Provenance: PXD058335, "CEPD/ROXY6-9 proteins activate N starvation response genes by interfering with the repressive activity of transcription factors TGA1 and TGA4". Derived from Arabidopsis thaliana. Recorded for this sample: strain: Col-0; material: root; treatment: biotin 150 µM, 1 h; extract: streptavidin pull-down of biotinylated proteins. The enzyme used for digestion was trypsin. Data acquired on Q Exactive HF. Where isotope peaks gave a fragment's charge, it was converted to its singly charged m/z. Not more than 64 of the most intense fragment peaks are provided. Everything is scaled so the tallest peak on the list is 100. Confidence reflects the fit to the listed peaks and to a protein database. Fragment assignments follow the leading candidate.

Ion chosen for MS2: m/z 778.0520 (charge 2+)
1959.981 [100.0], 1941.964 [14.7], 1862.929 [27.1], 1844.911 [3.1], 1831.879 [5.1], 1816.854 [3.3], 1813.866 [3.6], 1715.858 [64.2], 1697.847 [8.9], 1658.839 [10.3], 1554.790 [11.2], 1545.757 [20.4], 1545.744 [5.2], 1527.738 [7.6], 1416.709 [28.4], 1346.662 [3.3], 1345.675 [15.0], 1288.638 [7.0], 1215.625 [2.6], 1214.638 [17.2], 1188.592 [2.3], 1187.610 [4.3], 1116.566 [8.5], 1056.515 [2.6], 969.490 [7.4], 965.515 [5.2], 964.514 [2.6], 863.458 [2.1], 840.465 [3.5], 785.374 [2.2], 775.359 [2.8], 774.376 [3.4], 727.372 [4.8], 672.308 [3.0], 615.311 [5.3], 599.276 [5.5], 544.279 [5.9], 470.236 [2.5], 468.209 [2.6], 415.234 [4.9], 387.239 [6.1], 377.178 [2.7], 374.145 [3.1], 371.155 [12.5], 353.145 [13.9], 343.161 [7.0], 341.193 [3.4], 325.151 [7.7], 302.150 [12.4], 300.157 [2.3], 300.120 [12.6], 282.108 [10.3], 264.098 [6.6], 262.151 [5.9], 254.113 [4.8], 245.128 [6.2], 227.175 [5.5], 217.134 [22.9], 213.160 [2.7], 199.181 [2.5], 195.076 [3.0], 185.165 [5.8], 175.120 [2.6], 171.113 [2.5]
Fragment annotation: no assignments
Putative peptide: unknown
Measured neutral mass: 1554.089 Da